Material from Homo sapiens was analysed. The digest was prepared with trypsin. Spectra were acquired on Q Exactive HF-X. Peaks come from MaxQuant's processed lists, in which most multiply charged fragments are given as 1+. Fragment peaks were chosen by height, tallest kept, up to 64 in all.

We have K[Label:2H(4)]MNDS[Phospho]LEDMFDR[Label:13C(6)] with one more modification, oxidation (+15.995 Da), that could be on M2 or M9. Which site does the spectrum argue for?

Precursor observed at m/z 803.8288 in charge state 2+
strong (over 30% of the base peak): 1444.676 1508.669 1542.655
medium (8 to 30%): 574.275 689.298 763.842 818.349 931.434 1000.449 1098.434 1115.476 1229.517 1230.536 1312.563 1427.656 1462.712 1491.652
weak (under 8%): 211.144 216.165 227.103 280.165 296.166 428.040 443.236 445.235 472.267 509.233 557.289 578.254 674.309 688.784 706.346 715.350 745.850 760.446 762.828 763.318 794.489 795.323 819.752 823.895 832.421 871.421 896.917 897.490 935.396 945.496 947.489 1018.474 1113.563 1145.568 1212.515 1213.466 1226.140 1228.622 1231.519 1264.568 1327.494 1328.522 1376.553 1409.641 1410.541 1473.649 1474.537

Localized to M2: K[Label:2H(4)]M[Oxidation]NDS[Phospho]LEDMFDR[Label:13C(6)]. M2, not M9, is consistent with y4 at 574.275, y6 at 818.349 and y7 at 931.434.

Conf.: firm, 99%
Interpreted peaks:
b2-CH4SO 216.165
b2 280.165
y2 296.166
y3 443.236
b4-CH4SO 445.235
b4 509.233
y4 574.275
b5-H3PO4 578.254
y11-H3PO4^2 688.784
y5 689.298
parent-NH3^2 795.323
y6 818.349
y7 931.434
b8-H3PO4 935.396
y8-H3PO4 1000.449
y8 1098.434
y9-H3PO4 1115.476
y9 1213.466
y10-H3PO4 1229.517
y10 1327.494
b11-H3PO4 1328.522
y11-H3PO4 1376.553
y11-CH4SO 1410.541
y11 1474.537